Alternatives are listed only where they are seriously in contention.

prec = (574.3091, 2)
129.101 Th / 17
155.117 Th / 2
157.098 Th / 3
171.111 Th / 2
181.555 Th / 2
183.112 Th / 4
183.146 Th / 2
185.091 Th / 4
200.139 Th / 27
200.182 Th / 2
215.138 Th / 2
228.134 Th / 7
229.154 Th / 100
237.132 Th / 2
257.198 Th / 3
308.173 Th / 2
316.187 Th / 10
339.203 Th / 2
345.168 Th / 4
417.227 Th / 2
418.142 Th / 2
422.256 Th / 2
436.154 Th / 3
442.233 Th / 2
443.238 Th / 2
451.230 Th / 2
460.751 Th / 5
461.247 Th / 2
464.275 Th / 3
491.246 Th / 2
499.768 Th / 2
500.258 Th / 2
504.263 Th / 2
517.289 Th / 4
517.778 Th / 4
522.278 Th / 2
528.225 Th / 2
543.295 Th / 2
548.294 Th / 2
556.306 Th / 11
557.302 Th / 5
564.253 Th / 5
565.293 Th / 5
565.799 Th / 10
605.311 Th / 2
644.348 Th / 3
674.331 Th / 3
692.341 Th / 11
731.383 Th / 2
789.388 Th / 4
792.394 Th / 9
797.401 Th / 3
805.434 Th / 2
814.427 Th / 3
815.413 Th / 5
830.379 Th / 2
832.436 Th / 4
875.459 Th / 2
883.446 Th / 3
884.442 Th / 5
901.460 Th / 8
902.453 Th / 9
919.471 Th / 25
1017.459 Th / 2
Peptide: NLKKC(+57.02)STSPL (0.99)
PTMs: carbamidomethylation on C5 | Molecular formula: C48H86N14O16S | Mass error: -2.7 ppm | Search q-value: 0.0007 | Species: Homo sapiens | Observed mass: 1146.604 Da | Residues the ladder does not order: K4-C5, P9-L10
Fragment annotation:
157.098,int. SP-CO
185.091,int. SP
200.139,a2
228.134,b2
229.154,y2
257.198,int. KK
316.187,y3
339.203,b3-NH3
417.227,y4
451.230,b8-H2O^2+
460.751,y8^2+
499.768,b9-H2O^2+
500.258,b9-NH3^2+
504.263,y5
517.289,y9^2+
565.799,parent-NH3^2+
644.348,b5
731.383,b6
792.394,y7
814.427,b7-H2O
815.413,b7-NH3
832.436,b7
901.460,b8-H2O
902.453,b8-NH3
919.471,b8

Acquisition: Sample origin: Homo sapiens. Recorded for this sample: material: tear fluid; extract: endogenous peptides (10 kDa filtrate). Note that the peptides were measured with no protease digestion. Instrument used: Orbitrap Eclipse. Fragmentation used: HCD.